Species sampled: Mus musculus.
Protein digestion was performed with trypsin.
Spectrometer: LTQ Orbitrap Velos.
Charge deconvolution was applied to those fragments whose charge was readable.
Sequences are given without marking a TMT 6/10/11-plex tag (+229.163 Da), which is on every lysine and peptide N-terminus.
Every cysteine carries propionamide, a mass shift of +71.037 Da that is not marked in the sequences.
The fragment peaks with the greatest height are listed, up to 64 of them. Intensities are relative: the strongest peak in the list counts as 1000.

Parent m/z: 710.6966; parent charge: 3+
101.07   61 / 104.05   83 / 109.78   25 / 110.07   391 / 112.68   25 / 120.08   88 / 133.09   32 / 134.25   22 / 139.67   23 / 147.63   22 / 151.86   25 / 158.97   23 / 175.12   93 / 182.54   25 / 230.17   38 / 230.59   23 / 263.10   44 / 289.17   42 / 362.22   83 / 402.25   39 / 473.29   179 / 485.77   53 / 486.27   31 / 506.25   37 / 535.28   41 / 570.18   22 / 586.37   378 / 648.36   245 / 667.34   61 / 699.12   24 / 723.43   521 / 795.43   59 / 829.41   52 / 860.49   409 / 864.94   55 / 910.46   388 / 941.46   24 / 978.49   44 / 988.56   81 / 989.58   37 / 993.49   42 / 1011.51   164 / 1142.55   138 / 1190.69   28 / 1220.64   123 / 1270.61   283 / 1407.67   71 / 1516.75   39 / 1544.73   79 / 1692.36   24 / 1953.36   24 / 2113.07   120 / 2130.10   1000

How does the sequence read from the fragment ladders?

The precursor ion (m/z 710.6966, charge 3+) has a neutral mass of 2129.068 Da.

We read the y series from the C-terminus, starting from water plus a proton (19.018):
y1 175.12: +156.10 = R
y2 289.17: +114.05 = N
y3 402.25: +113.08 = L/I
y4 473.29: +71.04 = A
y5 586.37: +113.08 = L/I
y6 723.43: +137.06 = H
y7 860.49: +137.06 = H
y8 988.56: +128.07 = Q
y10 1220.64: +232.08 = possibly M + T
The last y ion falls 909.44 short of MH+, which corresponds to a gap, left open

b series | from N-terminus | start H+ (1.007):
b(n) 535.28: +534.27 = a gap, left open
b(n) 648.36: +113.08 = L/I
b(n) 795.43: +147.07 = F
b(n) 910.46: +115.03 = D
b(n) 1011.51: +101.05 = T
b(n) 1142.55: +131.04 = M
b(n) 1270.61: +128.06 = Q
b(n) 1407.67: +137.06 = H
b(n) 1544.73: +137.06 = H

The steps fix {534.27}LFDTMQHHLALNR, where a mass stands for residues that they leave open. I and L are not distinguished.

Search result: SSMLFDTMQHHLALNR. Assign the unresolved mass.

[TMT6plex]-SSM accounts for the 534.27 gap (calc. 534.267).
Total: 2129.071 Da calculated, 2129.068 Da from the precursor.

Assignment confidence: 0.99
Annotation: 101.07 imm Q, 104.05 imm M, 110.07 imm H, 120.08 imm F, 175.12 y(1), 230.17 tag ion, 263.10 int(FD), 289.17 y(2), 362.22 y(6)^2, 402.25 y(3), 473.29 y(4), 486.27 y(8)-NH3^2, 535.28 b(3), 586.37 y(5), 648.36 b(4), 723.43 y(6), 795.43 b(5), 829.41 b(12)^2, 860.49 y(7), 864.94 b(13)^2, 910.46 b(6), 978.49 b(15)^2, 988.56 y(8), 993.49 b(7)-H2O, 1011.51 b(7), 1142.55 b(8), 1220.64 y(10), 1270.61 b(9), 1407.67 b(10), 1544.73 b(11), 2130.10 parent